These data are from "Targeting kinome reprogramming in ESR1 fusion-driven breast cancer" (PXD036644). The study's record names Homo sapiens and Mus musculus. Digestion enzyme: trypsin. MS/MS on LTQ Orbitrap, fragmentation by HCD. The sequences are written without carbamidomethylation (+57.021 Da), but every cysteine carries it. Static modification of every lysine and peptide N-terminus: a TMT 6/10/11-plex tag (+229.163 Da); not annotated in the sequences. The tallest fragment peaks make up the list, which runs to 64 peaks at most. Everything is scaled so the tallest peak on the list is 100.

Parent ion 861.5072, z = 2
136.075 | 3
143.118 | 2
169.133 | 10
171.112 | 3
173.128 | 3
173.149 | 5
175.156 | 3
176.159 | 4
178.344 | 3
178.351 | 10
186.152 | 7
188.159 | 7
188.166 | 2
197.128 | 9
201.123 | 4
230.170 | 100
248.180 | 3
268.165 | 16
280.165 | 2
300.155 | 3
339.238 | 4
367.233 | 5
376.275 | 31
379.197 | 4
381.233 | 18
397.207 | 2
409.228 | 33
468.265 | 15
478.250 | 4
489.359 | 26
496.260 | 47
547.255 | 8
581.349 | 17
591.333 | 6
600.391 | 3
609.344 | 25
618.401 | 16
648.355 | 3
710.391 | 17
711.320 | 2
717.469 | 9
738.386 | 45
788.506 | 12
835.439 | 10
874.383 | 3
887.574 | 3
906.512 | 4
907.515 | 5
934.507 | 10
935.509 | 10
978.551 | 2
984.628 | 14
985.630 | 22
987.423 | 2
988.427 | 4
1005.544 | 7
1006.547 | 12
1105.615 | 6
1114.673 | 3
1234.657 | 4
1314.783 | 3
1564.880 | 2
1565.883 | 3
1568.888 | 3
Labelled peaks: none
Ranking: no confident match